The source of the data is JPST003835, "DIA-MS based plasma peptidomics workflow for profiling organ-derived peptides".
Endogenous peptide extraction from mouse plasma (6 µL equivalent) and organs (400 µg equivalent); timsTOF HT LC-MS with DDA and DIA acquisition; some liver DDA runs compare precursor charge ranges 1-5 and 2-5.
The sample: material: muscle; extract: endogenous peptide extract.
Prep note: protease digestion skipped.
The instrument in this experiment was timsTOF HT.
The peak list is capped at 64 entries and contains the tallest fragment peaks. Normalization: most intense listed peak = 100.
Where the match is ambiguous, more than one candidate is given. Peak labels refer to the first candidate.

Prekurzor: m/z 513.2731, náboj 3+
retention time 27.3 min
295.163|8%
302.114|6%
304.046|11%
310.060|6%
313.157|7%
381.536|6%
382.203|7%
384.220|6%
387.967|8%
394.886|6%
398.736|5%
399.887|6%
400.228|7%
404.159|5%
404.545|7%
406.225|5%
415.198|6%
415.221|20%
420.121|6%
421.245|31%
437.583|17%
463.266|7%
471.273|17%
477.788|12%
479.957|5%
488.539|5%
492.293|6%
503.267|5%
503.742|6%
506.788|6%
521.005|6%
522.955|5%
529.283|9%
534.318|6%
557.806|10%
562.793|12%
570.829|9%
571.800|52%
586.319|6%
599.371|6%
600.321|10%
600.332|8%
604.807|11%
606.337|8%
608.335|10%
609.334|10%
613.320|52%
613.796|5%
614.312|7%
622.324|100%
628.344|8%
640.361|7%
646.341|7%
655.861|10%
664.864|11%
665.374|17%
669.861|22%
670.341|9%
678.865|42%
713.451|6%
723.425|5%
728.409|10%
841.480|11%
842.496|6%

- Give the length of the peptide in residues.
  The peptide is 12 residues long.

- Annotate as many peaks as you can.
  - b10++, 622.32
- b9++, 571.80
- b10-H2O++, 613.32
- b11++, 678.87
- b7++, 421.25
- b11-H2O++, 669.86
- b4, 471.27
- b9-H2O++, 562.79
- b7, 841.48
- b6, 728.41
- b11-NH3++, 670.34
- y2, 295.16
- b3, 400.23
- WD internal, 302.11
- b5, 599.37
- LWD internal, 415.20

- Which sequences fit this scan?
  - RDKAKELWDTLY: 0.99

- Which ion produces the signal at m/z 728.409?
  The peak at m/z 728.409 is b6: the first 6 residues (RDKAKE), charge 1+.

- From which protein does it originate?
  Troponin T, fast skeletal muscle (Tnnt3, Q9QZ47), residues 211 to 222.